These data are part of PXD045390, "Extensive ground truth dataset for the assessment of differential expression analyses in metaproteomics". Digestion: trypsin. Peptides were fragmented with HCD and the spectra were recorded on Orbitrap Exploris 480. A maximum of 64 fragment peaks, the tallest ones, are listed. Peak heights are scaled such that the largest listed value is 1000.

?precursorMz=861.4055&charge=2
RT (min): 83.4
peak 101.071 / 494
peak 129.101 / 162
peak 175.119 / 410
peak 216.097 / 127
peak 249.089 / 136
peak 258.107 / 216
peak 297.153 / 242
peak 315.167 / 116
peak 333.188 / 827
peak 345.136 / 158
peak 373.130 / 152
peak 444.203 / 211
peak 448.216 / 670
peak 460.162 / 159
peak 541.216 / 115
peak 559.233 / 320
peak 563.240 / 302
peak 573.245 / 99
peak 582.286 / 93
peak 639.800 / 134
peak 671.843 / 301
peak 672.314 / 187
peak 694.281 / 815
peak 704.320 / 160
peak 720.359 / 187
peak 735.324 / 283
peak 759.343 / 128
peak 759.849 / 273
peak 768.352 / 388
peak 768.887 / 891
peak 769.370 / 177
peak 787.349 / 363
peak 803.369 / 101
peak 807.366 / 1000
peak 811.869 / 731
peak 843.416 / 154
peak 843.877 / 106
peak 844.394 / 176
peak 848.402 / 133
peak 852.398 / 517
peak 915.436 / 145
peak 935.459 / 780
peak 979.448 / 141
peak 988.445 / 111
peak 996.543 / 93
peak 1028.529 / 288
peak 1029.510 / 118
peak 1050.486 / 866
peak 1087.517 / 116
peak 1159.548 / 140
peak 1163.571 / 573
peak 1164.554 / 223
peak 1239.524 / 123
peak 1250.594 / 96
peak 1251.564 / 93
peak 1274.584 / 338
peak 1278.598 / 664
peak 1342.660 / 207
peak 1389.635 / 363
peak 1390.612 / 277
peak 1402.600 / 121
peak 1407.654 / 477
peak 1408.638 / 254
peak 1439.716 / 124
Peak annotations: y7 = 807.366, y9 = 1050.486, y3 = 333.188, y6 = 694.281, y8 = 935.459, y14^2 = 811.869, y4 = 448.216, y11 = 1278.598, y10 = 1163.571, precursor-H2O^2 = 852.398, immonium Q = 101.071, y12 = 1407.654, y1 = 175.119, y13^2 = 768.352, b7 = 787.349, b12 = 1389.635, b11 = 1274.584, b5 = 559.233, y5 = 563.240, b9 = 1028.529, y12-NH3 = 1390.612, y13-NH3^2 = 759.849, b3-H2O = 297.153, int QE = 258.107, b4 = 444.203, b6 = 672.314, y12^2 = 704.320, b8 = 915.436, b10 = 1159.548, y11^2 = 639.800, y13-H2O^2 = 759.343, int SQ = 216.097, b3 = 315.167, b5-H2O = 541.216, y14-NH3^2 = 803.369, y10^2 = 582.286
Candidate: VSQEDLDKLMDDASR
Probability correct: 99%
Molecular formula: C69H116N20O29S
Error: +1.5 ppm
Bond coverage: 13 of 14
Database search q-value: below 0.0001